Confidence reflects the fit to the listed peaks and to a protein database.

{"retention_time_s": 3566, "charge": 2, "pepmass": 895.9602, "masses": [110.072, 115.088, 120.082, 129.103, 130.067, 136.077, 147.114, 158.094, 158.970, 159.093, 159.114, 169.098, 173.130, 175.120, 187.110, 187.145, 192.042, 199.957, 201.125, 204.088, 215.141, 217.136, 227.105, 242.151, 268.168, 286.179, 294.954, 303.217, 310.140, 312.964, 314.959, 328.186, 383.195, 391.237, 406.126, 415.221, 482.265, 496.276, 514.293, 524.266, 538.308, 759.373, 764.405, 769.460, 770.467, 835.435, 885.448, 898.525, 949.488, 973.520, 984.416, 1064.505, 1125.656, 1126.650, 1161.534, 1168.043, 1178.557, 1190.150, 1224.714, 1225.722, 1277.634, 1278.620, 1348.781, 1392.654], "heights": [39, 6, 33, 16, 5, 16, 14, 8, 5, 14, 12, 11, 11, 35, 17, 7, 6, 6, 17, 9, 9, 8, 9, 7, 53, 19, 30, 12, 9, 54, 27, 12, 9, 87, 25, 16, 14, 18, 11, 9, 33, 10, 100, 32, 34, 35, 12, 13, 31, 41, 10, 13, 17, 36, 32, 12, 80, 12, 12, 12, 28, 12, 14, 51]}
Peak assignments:
immonium F: 120.082
y1-H2O: 129.103
y1: 147.114
a2: 159.114
b2-H2O: 169.098
b2: 187.110
internal PE: 227.105
b3-H2O: 268.168
b3: 286.179
y3: 391.237
internal SVLD: 415.221
b5-H2O: 496.276
b5: 514.293
y4: 538.308
y6: 764.405
y7: 835.435
y8: 949.488
y9: 1064.505
y10-NH3: 1161.534
y10: 1178.557
y11: 1277.634
y12: 1392.654
Likeliest peptide: VSVLDVNDNAPEFPFK (prob. 0.99)
PTMs: none
Formula: C82H123N19O26
Mass error: +9.6 ppm
Explained intensity: 51%
Bonds covered: 12 of 15
Protein: Cadherin-related family member 5 (CDHR5, Q9HBB8)
Location: 112-127
Species: Homo sapiens

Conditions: Sample: Homo sapiens. Precursor fragmentation: HCD.